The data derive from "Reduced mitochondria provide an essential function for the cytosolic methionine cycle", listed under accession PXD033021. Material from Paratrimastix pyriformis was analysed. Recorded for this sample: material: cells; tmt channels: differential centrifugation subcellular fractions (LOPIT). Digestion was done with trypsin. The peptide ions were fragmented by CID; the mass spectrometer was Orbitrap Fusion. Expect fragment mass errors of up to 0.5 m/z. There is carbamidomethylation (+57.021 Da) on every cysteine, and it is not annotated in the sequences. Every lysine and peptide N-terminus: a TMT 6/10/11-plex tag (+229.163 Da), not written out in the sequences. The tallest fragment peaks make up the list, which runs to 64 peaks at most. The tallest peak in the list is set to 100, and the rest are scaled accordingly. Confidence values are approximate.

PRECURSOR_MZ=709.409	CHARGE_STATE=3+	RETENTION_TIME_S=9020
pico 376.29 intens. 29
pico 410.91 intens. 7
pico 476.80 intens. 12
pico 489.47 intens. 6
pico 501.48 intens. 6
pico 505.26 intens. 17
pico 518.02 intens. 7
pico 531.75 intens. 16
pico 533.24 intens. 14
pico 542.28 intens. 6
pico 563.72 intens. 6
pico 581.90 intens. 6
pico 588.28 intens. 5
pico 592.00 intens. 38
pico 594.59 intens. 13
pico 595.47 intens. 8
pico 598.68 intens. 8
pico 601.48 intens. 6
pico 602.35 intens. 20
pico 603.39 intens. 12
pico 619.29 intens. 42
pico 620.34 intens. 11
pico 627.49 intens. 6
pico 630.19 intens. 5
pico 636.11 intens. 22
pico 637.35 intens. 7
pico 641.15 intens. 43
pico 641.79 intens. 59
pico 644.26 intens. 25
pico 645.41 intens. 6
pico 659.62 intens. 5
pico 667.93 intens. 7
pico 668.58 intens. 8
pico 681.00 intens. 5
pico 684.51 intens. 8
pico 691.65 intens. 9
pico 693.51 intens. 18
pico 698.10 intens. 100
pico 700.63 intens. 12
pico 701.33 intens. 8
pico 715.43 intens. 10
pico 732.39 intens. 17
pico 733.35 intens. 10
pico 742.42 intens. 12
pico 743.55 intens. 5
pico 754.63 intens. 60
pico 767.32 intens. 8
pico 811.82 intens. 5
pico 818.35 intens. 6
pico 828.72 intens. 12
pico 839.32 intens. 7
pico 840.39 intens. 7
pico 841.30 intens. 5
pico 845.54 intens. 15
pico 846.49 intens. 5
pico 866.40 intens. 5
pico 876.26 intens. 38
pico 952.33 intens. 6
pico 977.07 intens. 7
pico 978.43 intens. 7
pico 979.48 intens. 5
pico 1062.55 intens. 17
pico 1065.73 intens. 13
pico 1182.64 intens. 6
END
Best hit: QIAYLCFGVLLNEK (high, 99%)
PTMs: only the fixed ones | Formula: C93[13C]8H162N20[15N]2O25S | Explained intensity: 56% | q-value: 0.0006 | Species: Paratrimastix pyriformis | Neutral mass: 2125.205 Da | Order not fixed by the main ion series: Q1-I2, Y4-L5
Ion assignments: 376.29: y1, 501.48: y7++, 505.26: y2, 542.28: b3, 592.00: b8++, 602.35: y3-NH3, 619.29: y3, 620.34: y3 isotope, 641.79: b9++, 698.10: b10++, 715.43: y4-NH3, 732.39: y4, 733.35: y4 isotope, 754.63: b11++, 818.35: b5, 828.72: y12++, 845.54: y5, 846.49: y5 isotope, 876.26: b13++, 978.43: b6, 979.48: b6 isotope, 1182.64: b8